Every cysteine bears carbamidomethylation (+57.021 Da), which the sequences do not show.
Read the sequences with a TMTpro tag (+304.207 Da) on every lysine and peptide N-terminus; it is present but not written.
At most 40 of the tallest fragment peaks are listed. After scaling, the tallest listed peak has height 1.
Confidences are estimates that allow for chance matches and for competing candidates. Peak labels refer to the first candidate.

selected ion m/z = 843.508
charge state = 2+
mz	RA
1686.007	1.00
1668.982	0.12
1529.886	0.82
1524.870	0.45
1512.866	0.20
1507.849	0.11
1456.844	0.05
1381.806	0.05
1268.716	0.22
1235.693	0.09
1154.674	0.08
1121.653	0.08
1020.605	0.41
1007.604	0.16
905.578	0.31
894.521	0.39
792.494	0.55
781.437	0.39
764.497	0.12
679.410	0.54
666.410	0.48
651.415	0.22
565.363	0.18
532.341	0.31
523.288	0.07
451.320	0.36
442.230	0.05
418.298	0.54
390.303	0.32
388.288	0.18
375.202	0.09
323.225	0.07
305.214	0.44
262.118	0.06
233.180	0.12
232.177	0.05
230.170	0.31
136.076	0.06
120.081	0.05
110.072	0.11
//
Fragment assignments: 451.320: y1, 565.363: y2, 666.410: y3, 781.437: y4, 894.521: y5, 1007.604: y6, 1154.674: y7, 1268.716: y8, 418.298: b1, 532.341: b2, 679.410: b3, 792.494: b4, 905.578: b5, 1020.605: b6, 1121.653: b7, 1235.693: b8, 390.303: a1, 651.415: a3, 764.497: a4, 1686.007: prec, 262.118: internal NF, 375.202: internal NFI, 120.081: Imm-F, 305.214: intact tag
Interpretation: INFIIDTNK
Estimated probability: 0.99
Mods: only the fixed ones; Elemental formula: C65[13C]14H130N14[15N]4O21; Theoretical neutral mass: 1685.0009 Da; Cleavages seen: 8 of 8; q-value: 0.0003; Protein match: Cold shock domain-containing protein E1 (CSDE1, A0A9F2WHG7); Organism: Python bivittatus; Observed mass: 1685.001 Da; Order taken from the database: none

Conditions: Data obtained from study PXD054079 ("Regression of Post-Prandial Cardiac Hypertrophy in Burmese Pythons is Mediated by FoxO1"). The biological source of the sample is Python bivittatus. Sample conditions: material: heart ventricle tissue; mixed: pooled feeding timepoints (TMT multiplex). Proteins were subjected to digestion with trypsin. Data acquired on Q Exactive HF-X. The peak lists were processed by MaxQuant, which moves fragments of known charge to their 1+ m/z.